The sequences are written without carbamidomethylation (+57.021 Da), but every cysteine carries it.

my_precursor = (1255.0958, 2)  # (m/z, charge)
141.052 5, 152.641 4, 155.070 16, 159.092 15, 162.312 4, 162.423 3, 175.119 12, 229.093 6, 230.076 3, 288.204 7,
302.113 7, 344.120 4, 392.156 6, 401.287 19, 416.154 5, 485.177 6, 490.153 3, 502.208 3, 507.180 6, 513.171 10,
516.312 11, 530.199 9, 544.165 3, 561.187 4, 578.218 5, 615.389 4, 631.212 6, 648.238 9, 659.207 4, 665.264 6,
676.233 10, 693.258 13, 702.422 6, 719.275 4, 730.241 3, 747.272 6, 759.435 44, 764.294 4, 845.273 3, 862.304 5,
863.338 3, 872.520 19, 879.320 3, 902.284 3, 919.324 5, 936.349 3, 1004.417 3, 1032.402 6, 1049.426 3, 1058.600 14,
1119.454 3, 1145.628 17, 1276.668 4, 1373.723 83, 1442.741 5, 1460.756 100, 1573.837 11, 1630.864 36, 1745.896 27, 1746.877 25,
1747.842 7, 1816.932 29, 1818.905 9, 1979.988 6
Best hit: WDNNYADGISPMSWIGSVDILR (confidence 99%)
Elemental formula: C112H165N29O35S
Calculated monoisotopic mass: 2508.1744 Da
Cleavages seen: 20 of 21
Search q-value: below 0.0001
Protein match: Protein-glutamine gamma-glutamyltransferase 2 (TGM2, P51176)
Interpreted peaks:
  1460.756 y13
  1373.723 y12
  759.435 y7
  1630.864 y15
  1816.932 y17
  1745.896 y16
  401.287 y3
  872.520 y8
  1145.628 y10
  159.092 immonium W
  1058.600 y9
  693.258 b5
  175.119 y1
  516.312 y4
  1573.837 y14
  513.171 b4-NH3
  676.233 b5-NH3
  530.199 b4
  288.204 y2
  302.113 b2
  665.264 a5
  229.093 int(NN)
  702.422 y6
  1979.988 y18
  392.156 int(NNY)
  507.180 int(DNNY)
  747.272 b6-NH3
  1032.402 b9-NH3
  1442.741 y13-H2O
  919.324 b8-NH3
  862.304 b7-NH3
  416.154 b3
  1276.668 y11
  764.294 b6
  344.120 int(DNN)
  615.389 y5
  879.320 b7
  502.208 a4
  1049.426 b9
  230.076 int(DN)
  936.349 b8

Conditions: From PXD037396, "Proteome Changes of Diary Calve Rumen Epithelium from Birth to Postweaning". The sample material stems from Bos taurus. Experimental condition: strain: Holstein; material: rumen epithelium. The proteins underwent trypsin digestion. Instrument: Q Exactive HF (fragmentation by HCD).